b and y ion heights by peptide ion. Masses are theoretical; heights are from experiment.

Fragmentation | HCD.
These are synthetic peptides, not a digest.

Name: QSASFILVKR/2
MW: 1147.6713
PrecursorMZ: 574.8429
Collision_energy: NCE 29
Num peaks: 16
175.119 72 y1
216.098 62 b2
287.135 33 b3
303.214 38 y2
374.167 6 b4
388.263 6 y6^2
402.282 47 y3
431.779 25 y7^2
467.298 19 y8^2
510.814 14 y9^2
515.366 100 y4
628.450 97 y5
775.519 67 y6
862.551 72 y7
933.588 77 y8
1020.620 37 y9

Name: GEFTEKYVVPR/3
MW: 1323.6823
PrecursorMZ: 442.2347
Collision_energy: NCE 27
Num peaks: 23
136.589 1 y2^2
175.119 6 y1
186.124 1 y3^2
187.071 26 b2
235.658 1 y4^2
272.172 34 y2
317.190 1 y5^2
334.140 2 b3
371.240 30 y3
381.237 10 y6^2
435.187 1 b4
445.758 7 y7^2
470.309 30 y4
496.282 36 y8^2
564.230 2 b5
569.816 100 y9^2
633.372 36 y5
692.325 1 b6
761.467 11 y6
855.388 8 b7
890.509 8 y7
954.457 4 b8
991.557 1 y8

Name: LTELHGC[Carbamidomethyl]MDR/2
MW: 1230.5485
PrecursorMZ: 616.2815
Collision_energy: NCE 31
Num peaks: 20
175.119 27 y1
215.139 19 b2
326.177 35 b6^2
344.182 21 b3
388.152 59 y6^2
421.186 2 y3
444.694 24 y7^2
457.266 2 b4
509.216 19 y8^2
559.740 41 y9^2
581.217 11 y4
594.325 7 b5
638.238 100 y5
651.346 5 b6
775.297 89 y6
811.377 2 b7
888.381 30 y7
1017.424 29 y8
1057.444 6 b9
1118.472 6 y9

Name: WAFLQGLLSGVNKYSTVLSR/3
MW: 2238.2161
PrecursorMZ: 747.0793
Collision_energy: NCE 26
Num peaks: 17
258.124 59 b2
405.192 40 b3
518.276 12 b4
575.351 4 y5
612.341 9 y11^2
646.335 9 b5
655.857 14 y12^2
662.383 5 y6
712.399 17 y13^2
768.941 7 y14^2
789.427 3 b14^2
797.452 73 y15^2
825.446 8 y7
861.481 75 y16^2
918.023 47 y17^2
991.557 100 y18^2
1027.076 32 y19^2

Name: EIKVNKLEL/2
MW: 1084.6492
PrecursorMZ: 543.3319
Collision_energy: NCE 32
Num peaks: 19
132.102 21 y1
243.134 100 b2
261.145 12 y2
356.721 6 b6^2
371.229 7 b3
374.229 3 y3
413.263 9 b7^2
422.269 56 y7^2
470.297 22 b4
477.785 29 b8^2
478.811 15 y8^2
502.324 13 y4
584.340 38 b5
616.366 26 y5
712.435 25 b6
715.435 39 y6
825.519 16 b7
843.530 48 y7
954.562 5 b8

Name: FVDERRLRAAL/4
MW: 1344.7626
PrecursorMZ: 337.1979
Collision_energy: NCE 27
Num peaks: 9
132.102 5 y1
247.144 2 b2
285.859 8 y7^3
328.874 68 y8^3
362.171 2 b3
367.216 23 y9^3
400.239 100 y10^3
428.285 1 y7^2
550.320 2 y9^2

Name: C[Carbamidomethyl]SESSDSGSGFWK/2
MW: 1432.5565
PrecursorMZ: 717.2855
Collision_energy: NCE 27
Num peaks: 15
147.113 24 y1
248.070 53 b2
333.192 32 y2
377.113 45 b3
464.145 19 b4
480.261 9 y3
537.282 14 y4
624.314 11 y5
681.336 30 y6
768.367 44 y7
883.394 37 y8
970.427 58 y9
1057.458 100 y10
1186.501 64 y11
1273.533 18 y12

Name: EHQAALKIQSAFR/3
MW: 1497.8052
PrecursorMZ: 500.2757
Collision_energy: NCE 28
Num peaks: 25
175.119 9 y1
267.109 67 b2
269.124 1 b5^2
304.661 4 y5^2
322.187 5 y2
361.203 8 y6^2
393.224 9 y3
395.167 23 b3
425.251 29 y7^2
446.256 5 b8^2
466.204 5 b4
480.257 58 y4
481.793 19 y8^2
510.285 1 b9^2
517.311 30 y9^2
537.242 15 b5
552.830 83 y10^2
616.859 100 y11^2
650.326 24 b6
685.389 2 y12^2
721.399 60 y6
778.421 5 b7
849.494 17 y7
962.578 5 y8
1033.615 6 y9

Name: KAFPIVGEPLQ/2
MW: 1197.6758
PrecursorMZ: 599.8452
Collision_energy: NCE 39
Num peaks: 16
147.076 100 y1
200.139 3 b2
260.160 17 y2
328.710 2 b6^2
347.208 17 b3
357.213 35 y3
444.261 3 b4
486.256 1 y4
557.345 16 b5
642.346 1 y6
656.413 15 b6
713.434 8 b7
842.477 28 b8
852.483 1 y8
939.530 2 b9
1052.614 2 b10

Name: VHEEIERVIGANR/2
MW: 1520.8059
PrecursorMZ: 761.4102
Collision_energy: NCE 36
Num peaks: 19
175.119 60 y1
237.135 100 b2
289.162 5 y2
366.177 40 b3
393.241 16 y7^2
417.220 28 y4
495.220 30 b4
514.304 29 y9^2
530.305 22 y5
578.825 47 y10^2
608.304 6 b5
629.373 28 y6
643.347 16 y11^2
711.876 31 y12^2
737.346 17 b6
785.474 6 y7
893.448 8 b7
1233.659 7 b11
1347.702 18 b12

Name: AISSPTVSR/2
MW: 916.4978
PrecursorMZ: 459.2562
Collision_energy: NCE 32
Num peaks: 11
175.119 12 y1
185.128 35 b2
262.151 3 y2
272.160 4 b3
280.164 17 y5^2
323.680 1 y6^2
361.219 2 y3
462.267 5 y4
559.320 80 y5
646.352 18 y6
733.384 100 y7

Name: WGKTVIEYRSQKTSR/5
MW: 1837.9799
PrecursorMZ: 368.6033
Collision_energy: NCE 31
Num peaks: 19
175.119 44 y1
182.103 2 y3^2
244.108 1 b2
246.150 3 y4^2
262.151 34 y2
342.521 11 y8^3
353.696 1 y6^2
363.199 47 y3
385.535 5 y9^3
423.230 17 y10^3
431.746 6 y7^2
473.251 2 b4
491.294 8 y4
513.278 70 y8^2
532.634 1 y13^3
577.799 100 y9^2
634.341 73 y10^2
683.875 6 y11^2
706.384 4 y6

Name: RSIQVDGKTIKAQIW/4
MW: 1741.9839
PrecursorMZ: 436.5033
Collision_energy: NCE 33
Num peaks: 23
205.097 84 y1
243.145 16 b4^2
244.140 28 b2
318.181 14 y2
323.190 4 y5^2
357.224 100 b3
433.258 5 b12^3
475.944 5 b13^3
485.283 100 b4
493.275 13 b9^2
517.277 6 y4
522.814 4 y9^2
549.817 15 b10^2
580.327 5 y10^2
584.352 20 b5
613.864 5 b11^2
645.372 6 y5
649.383 6 b12^2
699.378 37 b6
713.412 8 b13^2
756.400 12 b7
859.504 7 y7
884.495 7 b8